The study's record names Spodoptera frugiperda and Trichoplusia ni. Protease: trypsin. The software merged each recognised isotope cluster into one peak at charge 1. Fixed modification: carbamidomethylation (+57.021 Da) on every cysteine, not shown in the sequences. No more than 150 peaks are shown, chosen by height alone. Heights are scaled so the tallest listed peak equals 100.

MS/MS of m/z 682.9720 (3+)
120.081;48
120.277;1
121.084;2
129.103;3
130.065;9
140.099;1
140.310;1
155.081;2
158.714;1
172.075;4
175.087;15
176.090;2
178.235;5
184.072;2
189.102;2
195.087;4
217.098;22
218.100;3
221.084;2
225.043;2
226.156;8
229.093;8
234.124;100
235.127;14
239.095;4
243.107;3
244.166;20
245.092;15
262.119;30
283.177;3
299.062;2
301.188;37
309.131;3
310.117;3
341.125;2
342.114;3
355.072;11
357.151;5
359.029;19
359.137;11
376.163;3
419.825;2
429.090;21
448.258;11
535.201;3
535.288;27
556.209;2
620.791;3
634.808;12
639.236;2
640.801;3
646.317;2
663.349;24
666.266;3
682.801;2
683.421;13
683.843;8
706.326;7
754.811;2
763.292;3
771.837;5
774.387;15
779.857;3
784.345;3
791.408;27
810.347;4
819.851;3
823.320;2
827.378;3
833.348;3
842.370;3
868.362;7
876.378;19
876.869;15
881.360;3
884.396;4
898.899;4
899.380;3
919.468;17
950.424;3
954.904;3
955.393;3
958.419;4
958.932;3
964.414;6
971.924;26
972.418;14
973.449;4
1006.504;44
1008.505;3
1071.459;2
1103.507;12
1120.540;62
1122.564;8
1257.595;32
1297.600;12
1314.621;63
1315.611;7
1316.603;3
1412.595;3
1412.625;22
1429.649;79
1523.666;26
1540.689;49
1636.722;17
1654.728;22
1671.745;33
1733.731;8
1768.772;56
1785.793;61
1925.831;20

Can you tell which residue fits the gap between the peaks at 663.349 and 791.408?
It works out to 128.059, which fits glutamine (Q) (residue mass 128.059).

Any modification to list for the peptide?
Yes, namely deamidation on N6.

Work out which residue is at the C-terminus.
K = lysine.

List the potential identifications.
#1 NFNNQN[Deamidated]GHNSQQQSFGPK (good)

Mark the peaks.
120.081	Imm-F
121.084	Imm-F 13C
129.103	y1-H2O
155.081	GP internal
195.087	GH internal
226.156	y2-H2O
229.093	NN internal
234.124	a2
235.127	a2 13C
243.107	NQ internal
244.166	y2
245.092	b2-NH3
262.119	b2
283.177	y3-H2O
301.188	y3
309.131	GHN internal
310.117	N[Deamidated]GH internal
357.151	NNQ internal
359.137	b3-NH3
376.163	b3
448.258	y4
535.288	y5
556.209	b10-NH3^2
620.791	y11-NH3^2
646.317	y6-NH3
663.349	y6
706.326	y13-H2O^2
774.387	y7-NH3
791.408	y7
827.378	y15-H2O^2
884.396	y16-H2O^2
919.468	y8
958.419	y17-NH3^2
1006.504	y9
1103.507	y10-NH3
1120.540	y10
1257.595	y11
1297.600	y12-NH3
1314.621	y12
1412.625	y13-NH3
1429.649	y13
1540.689	y14-NH3
1654.728	y15-NH3
1671.745	y15
1768.772	y16-NH3
1785.793	y16